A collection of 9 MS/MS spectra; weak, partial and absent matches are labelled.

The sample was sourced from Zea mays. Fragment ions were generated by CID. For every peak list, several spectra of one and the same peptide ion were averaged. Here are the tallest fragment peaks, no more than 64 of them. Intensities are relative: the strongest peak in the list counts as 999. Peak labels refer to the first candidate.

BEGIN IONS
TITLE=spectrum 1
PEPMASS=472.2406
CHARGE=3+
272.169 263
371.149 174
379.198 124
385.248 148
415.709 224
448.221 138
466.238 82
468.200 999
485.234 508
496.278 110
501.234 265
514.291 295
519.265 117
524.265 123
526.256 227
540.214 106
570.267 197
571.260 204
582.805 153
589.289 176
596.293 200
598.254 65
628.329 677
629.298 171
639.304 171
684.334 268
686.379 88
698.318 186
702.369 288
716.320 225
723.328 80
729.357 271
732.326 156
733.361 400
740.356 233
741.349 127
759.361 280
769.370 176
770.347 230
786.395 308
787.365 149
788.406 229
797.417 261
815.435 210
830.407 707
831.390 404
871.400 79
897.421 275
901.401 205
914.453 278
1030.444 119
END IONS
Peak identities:
m/z 272.17: y2
m/z 379.20: int. IHQ
m/z 385.25: y3
m/z 466.24: precursor-H2O^3+
m/z 496.28: y4-H2O
m/z 501.23: b4
m/z 514.29: y4
m/z 526.26: y9^2+
m/z 582.81: y10^2+
m/z 628.33: y5
m/z 629.30: b5
m/z 698.32: b6-H2O
m/z 716.32: b6
m/z 759.36: a7
m/z 770.35: b7-NH3
m/z 786.40: y7
m/z 787.37: b7
m/z 897.42: y8-NH3
m/z 901.40: b8
m/z 914.45: y8
m/z 1030.44: b9
Putative peptide: SYIHQSANEIPR, almost certain, 99%
Calculated mass: 1413.7001 Da
Intensity explained: 39%

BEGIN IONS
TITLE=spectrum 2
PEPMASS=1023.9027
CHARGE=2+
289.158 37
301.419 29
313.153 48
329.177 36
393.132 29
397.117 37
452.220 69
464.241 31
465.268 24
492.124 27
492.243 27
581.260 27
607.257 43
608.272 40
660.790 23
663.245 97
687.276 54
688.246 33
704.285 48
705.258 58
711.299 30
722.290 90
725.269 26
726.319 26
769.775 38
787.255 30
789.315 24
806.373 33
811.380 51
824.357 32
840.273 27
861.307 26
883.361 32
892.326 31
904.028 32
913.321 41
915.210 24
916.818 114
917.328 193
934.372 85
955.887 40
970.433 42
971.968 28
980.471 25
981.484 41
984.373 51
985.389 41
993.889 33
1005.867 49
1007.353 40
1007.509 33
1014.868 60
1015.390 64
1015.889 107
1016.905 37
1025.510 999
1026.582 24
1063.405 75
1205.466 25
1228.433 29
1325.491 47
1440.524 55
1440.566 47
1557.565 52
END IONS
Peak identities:
m/z 289.16: y2
m/z 329.18: b3
m/z 393.13: int. NYD
m/z 452.22: y3
m/z 464.24: a4
m/z 492.24: b4
m/z 581.26: y4
m/z 607.26: b5
m/z 663.25: y10^2+
m/z 704.29: b6-H2O
m/z 705.26: b6-NH3
m/z 722.29: b6
m/z 769.78: y12-NH3^2+
m/z 824.36: y6
m/z 916.82: y14^2+
m/z 917.33: b8-NH3
m/z 934.37: b8
m/z 984.37: y7
m/z 985.39: y7 isotope
m/z 1014.87: precursor-H2O^2+
m/z 1015.39: precursor-NH3^2+
m/z 1015.89: precursor-NH3^2+ isotope
m/z 1063.41: b9
m/z 1228.43: y9
m/z 1325.49: y10
m/z 1440.52: y11
Putative peptide: TLNYDDPDEC(+57.02)NEEYNR, almost certain, 99%
Calculated mass: 2045.7909 Da
Intensity explained: 41%

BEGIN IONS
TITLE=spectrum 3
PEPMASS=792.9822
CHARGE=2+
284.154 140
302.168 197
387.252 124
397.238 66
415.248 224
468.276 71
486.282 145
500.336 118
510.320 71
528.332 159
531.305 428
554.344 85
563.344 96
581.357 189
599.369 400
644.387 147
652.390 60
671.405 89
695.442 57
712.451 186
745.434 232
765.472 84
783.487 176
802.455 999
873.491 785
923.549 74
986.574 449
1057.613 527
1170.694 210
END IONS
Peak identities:
m/z 284.15: b3-H2O
m/z 302.17: b3
m/z 387.25: a4
m/z 397.24: b4-H2O
m/z 415.25: b4
m/z 500.34: a5
m/z 510.32: b5-H2O
m/z 528.33: b5
m/z 531.31: y5
m/z 581.36: b6-H2O
m/z 599.37: b6
m/z 644.39: y6
m/z 712.45: b7
m/z 745.43: y7
m/z 765.47: b8-H2O
m/z 783.49: b8
m/z 802.46: y8
m/z 873.49: y9
m/z 923.55: b10-H2O
m/z 986.57: y10
m/z 1057.61: y11
m/z 1170.69: y12
Putative peptide: TSLLLALAGTLPSSLK, almost certain, 99%
Calculated mass: 1583.9498 Da
Intensity explained: 91%

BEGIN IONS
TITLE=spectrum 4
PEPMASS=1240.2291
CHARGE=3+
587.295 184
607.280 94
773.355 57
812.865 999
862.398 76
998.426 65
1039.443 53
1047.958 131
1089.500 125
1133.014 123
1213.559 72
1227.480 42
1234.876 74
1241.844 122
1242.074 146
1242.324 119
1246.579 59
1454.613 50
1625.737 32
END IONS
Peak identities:
m/z 587.30: y5
m/z 607.28: y11^2+
m/z 773.36: y7
m/z 812.87: y15^2+
m/z 862.40: y16^2+
m/z 1089.50: y20^2+
m/z 1133.01: y21^2+
m/z 1213.56: y11
m/z 1227.48: b12
m/z 1246.58: y23^2+
m/z 1454.61: b14
Putative peptide: TSYASADSDDTLNLSPEDLVPQGEPSQQGEPVEDK, about even, 60%

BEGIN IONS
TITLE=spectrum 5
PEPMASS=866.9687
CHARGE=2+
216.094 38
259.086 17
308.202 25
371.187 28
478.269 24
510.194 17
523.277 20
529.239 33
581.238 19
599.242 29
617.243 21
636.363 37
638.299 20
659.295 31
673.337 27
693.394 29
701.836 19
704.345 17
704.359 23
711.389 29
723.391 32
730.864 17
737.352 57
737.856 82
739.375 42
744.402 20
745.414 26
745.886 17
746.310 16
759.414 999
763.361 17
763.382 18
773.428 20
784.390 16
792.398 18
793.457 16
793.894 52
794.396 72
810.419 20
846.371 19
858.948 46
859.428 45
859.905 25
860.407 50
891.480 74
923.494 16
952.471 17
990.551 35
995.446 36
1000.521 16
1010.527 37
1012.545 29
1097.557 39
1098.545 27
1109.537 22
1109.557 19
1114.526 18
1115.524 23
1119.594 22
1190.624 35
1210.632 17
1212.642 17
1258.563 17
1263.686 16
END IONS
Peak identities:
m/z 216.09: b2
m/z 523.28: b5
m/z 636.36: b6
m/z 693.39: y5
m/z 723.39: b7
m/z 759.41: y13^2+
m/z 792.40: b8-H2O
m/z 810.42: b8
m/z 923.49: y7
m/z 1010.53: y8
m/z 1097.56: y9
m/z 1098.55: y9 isotope
m/z 1210.63: y10
Putative peptide: SQPPLLSSMVLEIYR, highly likely, 90%
Calculated mass: 1731.9229 Da
Intensity explained: 48%

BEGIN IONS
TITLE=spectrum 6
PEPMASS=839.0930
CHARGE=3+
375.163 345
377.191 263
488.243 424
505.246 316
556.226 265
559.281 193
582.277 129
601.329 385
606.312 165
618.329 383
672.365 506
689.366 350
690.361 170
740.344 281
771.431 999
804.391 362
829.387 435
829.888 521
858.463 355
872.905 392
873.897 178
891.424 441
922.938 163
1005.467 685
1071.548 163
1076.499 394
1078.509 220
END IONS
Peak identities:
m/z 375.16: b3
m/z 377.19: y3
m/z 488.24: b4
m/z 505.25: y4
m/z 582.28: int. PANADL
m/z 601.33: b5
m/z 618.33: y5
m/z 672.37: b6
m/z 689.37: y6
m/z 690.36: y6 isotope
m/z 771.43: b7
m/z 804.39: y7
m/z 829.39: y16^2+
m/z 829.89: y16^2+ isotope
m/z 858.46: b8
m/z 872.91: y17^2+
m/z 891.42: y8
m/z 1005.47: y9
m/z 1076.50: y10
Putative peptide: TC(+57.02)IILAVSPANADLANSDALQMAR, almost certain, 99%
Calculated mass: 2514.2570 Da
Intensity explained: 83%

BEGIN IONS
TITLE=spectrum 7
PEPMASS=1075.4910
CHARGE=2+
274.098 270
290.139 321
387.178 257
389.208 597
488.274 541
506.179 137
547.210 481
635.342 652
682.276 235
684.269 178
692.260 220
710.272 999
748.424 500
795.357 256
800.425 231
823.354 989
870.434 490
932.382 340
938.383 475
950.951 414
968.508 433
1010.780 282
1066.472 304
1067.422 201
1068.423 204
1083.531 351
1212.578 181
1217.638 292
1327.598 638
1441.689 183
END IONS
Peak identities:
m/z 274.10: b3
m/z 290.14: y2
m/z 387.18: b4
m/z 389.21: y3
m/z 488.27: y4
m/z 547.21: b5
m/z 635.34: y5
m/z 682.28: a6
m/z 692.26: b6-H2O
m/z 710.27: b6
m/z 748.42: y6
m/z 795.36: a7
m/z 823.35: b7
m/z 938.38: b8
m/z 968.51: y8
m/z 1066.47: precursor-H2O^2+
m/z 1067.42: b9
m/z 1068.42: b9 isotope
m/z 1083.53: y9
m/z 1212.58: y10
m/z 1327.60: y11
Putative peptide: TGDLC(+57.02)YIDEDGYLFVVDR, almost certain, 99%
Calculated mass: 2148.9674 Da
Intensity explained: 78%

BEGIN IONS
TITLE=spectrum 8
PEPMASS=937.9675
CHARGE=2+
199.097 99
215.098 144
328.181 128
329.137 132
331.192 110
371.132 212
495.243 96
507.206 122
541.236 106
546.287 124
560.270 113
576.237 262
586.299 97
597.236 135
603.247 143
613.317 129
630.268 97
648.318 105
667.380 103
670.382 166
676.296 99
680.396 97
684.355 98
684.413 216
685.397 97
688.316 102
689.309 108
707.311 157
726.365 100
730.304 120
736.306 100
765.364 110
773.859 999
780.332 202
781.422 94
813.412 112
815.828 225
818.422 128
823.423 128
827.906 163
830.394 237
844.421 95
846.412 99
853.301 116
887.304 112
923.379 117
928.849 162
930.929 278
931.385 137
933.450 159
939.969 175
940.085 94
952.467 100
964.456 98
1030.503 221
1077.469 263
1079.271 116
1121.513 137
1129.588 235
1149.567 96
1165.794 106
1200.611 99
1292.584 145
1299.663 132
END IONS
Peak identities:
m/z 331.19: y3
m/z 560.27: y5
m/z 576.24: b6
m/z 688.32: y6
m/z 830.39: y17^2+
m/z 1030.50: y10
m/z 1129.59: y11
m/z 1200.61: y12
m/z 1299.66: y13
Putative peptide: TNMASAVAVAATVQDNPSK, highly likely, 90%
Calculated mass: 1873.9204 Da
Intensity explained: 16%

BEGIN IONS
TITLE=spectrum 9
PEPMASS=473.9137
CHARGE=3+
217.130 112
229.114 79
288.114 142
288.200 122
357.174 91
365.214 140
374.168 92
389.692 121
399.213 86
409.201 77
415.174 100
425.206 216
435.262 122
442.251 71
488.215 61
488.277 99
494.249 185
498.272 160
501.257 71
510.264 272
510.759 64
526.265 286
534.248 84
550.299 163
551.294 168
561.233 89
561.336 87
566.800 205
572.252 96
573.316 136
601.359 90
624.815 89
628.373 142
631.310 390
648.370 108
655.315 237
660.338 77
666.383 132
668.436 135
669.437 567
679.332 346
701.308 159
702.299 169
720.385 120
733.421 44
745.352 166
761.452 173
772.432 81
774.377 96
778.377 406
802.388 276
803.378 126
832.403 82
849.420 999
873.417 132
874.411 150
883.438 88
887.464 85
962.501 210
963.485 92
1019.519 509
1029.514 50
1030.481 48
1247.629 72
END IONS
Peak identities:
m/z 288.11: b3
m/z 357.17: int. ADIG
m/z 365.21: y3
m/z 389.69: y6^2+
m/z 399.21: int. DIGL
m/z 425.21: y7^2+
m/z 494.25: y4
m/z 501.26: y9-H2O^2+
m/z 510.26: y9^2+
m/z 510.76: y9^2+ isotope
m/z 561.23: int. FHEF
m/z 566.80: y10^2+
m/z 631.31: y5
m/z 778.38: y6
m/z 832.40: y7-NH3
m/z 849.42: y7
m/z 962.50: y8
m/z 1019.52: y9
m/z 1247.63: y11
Putative peptide: TADIGLAFHEFAK, almost certain, 99%
Calculated mass: 1418.7194 Da
Intensity explained: 42%